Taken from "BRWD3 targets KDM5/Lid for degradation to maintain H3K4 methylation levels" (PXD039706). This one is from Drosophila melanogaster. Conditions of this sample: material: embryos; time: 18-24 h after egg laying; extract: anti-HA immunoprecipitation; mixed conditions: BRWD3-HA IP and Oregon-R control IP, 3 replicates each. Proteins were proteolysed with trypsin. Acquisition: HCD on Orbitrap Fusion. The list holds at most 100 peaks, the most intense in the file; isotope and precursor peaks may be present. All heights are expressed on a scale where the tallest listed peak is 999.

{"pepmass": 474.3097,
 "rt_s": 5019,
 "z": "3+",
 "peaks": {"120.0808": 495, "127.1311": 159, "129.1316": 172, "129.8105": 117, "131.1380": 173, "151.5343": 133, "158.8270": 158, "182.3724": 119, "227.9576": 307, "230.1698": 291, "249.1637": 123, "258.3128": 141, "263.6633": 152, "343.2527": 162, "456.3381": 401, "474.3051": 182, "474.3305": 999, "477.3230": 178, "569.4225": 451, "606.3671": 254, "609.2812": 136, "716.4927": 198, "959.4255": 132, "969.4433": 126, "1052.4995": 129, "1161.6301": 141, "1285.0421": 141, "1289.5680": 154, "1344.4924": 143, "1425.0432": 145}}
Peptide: [+229.1629]-IIIFVETK[+229.1629] 99%
Calculated monoisotopic mass: 1419.9107 Da
Explained intensity: 44%
Bonds covered: 6 of 7
Order not shown by the fragments: T7-K8
Ion assignments: 120.0808 (imm. F) | 569.4225 (b3) | 456.3381 (b2) | 230.1698 (intact tag) | 606.3671 (y3) | 716.4927 (b4) | 477.3230 (y2) | 131.1380 (reporter) | 129.1316 (reporter) | 343.2527 (b1) | 127.1311 (reporter)